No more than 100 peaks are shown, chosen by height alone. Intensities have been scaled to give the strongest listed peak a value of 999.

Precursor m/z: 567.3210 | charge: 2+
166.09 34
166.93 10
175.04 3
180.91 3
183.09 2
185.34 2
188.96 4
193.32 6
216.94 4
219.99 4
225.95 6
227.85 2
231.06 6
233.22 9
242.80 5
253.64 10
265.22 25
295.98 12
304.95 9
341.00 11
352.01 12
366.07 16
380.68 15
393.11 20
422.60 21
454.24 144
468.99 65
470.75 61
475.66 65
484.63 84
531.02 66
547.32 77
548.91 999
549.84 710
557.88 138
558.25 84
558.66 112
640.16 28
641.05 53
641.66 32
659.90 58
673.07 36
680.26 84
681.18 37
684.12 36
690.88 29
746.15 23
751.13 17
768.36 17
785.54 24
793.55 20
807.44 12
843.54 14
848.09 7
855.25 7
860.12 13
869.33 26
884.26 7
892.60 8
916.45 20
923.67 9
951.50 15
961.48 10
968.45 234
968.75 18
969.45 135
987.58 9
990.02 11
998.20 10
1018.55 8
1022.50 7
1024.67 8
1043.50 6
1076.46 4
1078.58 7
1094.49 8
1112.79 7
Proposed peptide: IGLGIWQTVF
Estimated confidence: secure, 99%
Calculated mass: 1132.6281 Da; Error: -0.6 ppm; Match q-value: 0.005; Source protein: Citrate/oxoglutarate carrier protein (YHM2, Q04013); Protein's organism: Saccharomyces cerevisiae; Precursor neutral mass: 1132.627 Da; Specificity: one end was not made by the enzyme
Ions assigned:
166.09 y1
265.22 y2
454.24 b5
557.88 prec-H2O^2
640.16 b6
680.26 y5
681.18 y5 iso1
869.33 b8
968.45 b9

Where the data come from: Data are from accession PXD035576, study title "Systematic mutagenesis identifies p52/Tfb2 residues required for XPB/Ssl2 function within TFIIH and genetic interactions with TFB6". The sample was sourced from Saccharomyces cerevisiae. Recorded for this sample: material: Rad3-protein A immunoprecipitate (TFIIH) from whole-cell extract; medium: CSM minus leucine; extract: IgG pull-down, TEV elution, trypsin digest. The peptides come from proteins digested with trypsin. Instrument of acquisition: Orbitrap Eclipse. Fragment m/z values are accurate only to about 0.5.